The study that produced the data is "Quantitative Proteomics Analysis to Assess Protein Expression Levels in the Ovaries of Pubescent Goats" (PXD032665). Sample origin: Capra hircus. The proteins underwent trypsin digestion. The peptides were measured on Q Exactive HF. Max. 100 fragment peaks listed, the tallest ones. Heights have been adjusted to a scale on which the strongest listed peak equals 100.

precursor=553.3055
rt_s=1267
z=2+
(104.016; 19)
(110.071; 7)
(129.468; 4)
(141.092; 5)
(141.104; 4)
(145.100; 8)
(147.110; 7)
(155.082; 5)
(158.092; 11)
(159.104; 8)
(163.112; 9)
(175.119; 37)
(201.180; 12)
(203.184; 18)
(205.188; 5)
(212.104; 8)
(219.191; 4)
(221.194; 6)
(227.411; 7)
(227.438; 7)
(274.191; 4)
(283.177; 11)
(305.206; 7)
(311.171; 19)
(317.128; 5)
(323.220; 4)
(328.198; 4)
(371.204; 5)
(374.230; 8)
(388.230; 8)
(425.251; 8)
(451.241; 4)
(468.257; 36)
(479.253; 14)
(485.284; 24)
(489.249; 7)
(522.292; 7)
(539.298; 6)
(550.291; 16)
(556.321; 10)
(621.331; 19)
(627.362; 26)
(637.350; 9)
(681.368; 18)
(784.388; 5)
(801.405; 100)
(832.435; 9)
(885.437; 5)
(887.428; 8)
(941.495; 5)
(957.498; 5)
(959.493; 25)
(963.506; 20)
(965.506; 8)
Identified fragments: y1+ +R (175.119) | y2+ +V (274.191) | y4+ +GG (388.230) | y5+ +P (485.284) | y6+ +A (556.321) | y7+ +A (627.362) | b1+ +(itraq8)-C(pam) (479.253) | b2+ +A (550.291) | b3+ +A (621.331) | b6+ +PGG (832.435) | y1-NH3+ (158.092) | y4-NH3+ (371.204) | y5-NH3+ (468.257) | y6-NH3+ (539.298) | a2+ (522.292) | int. PGG (212.104) | int. PGGV (311.171)
Putative peptide: (itraq8)-C(pam)AAPGGVR, 0.90
Modified residues: an iTRAQ 8-plex tag on the N-terminus and propionamide on C1 | Explained intensity: 39% | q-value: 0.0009 | Residues whose order the peaks leave open: none